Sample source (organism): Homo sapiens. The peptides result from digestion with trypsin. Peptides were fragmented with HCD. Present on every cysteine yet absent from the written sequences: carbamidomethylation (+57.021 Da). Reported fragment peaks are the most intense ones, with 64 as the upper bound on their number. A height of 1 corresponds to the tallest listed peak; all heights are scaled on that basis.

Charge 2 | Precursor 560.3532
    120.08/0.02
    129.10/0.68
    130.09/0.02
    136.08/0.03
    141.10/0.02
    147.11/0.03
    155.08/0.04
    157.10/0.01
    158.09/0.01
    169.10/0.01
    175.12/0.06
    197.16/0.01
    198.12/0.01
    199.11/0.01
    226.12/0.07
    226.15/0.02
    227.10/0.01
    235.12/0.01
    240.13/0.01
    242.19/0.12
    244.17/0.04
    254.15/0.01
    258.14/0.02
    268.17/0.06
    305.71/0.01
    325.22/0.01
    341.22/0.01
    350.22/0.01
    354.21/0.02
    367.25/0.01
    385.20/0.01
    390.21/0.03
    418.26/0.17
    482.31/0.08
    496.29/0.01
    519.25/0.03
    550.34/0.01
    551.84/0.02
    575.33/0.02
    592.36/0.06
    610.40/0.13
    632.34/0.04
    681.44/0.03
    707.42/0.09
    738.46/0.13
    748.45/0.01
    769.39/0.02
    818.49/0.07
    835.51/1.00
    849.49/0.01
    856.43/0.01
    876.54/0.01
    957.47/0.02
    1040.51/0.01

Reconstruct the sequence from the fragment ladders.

Charge 2+ and m/z 560.3532 put the neutral mass of the precursor at 1118.692 Da.

Reading from the C-terminal end, the y series starts at water plus a proton (19.018):
y1 147.11: +128.09 = K
y2 244.17: +97.06 = P
y(n) 610.40: +366.23 = an unread stretch
y(n) 681.44: +71.04 = A
y(n) 738.46: +57.02 = G
y(n) 835.51: +97.05 = P
Final y -> MH+: 284.19 = a gap consistent with K + R

b series, read from the N-terminus, beginning at a proton (1.007):
b(n) 157.10: +156.09 = a gap consistent with R, or G + V
b(n) 876.54: +719.44 = an unread stretch
Remainder from the last b ion to MH+ minus water: 225.15 = a gap consistent with K + P

From b 157.10, y 835.51 and the neutral mass: 128.10 = K

What the steps support is {156.09}KPGA{366.23}PK; they leave the rest open.

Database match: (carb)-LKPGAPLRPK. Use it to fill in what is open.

156.09 = (carb)-L (calculated 156.090)
366.23 = PLR (calculated 366.238)
Total: 1118.692 Da calculated, 1118.692 Da from the precursor.

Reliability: 99%
Peak labels: 129.10 a1 | 130.09 y1-NH3 | 141.10 internal AP-CO | 147.11 y1 | 155.08 internal PG | 157.10 b1 | 169.10 internal AP | 226.12 internal PGA | 226.15 y2-H2O | 244.17 y2 | 268.17 b2-NH3 | 305.71 y5 2+ | 341.22 y6 2+ | 354.21 internal KPGA | 367.25 internal PLR | 418.26 y8 2+ | 482.31 y9 2+ | 551.84 parent-NH3 2+ | 592.36 internal PGAPLR | 610.40 y5 | 681.44 y6 | 738.46 y7 | 818.49 y8-NH3 | 835.51 y8 | 876.54 b8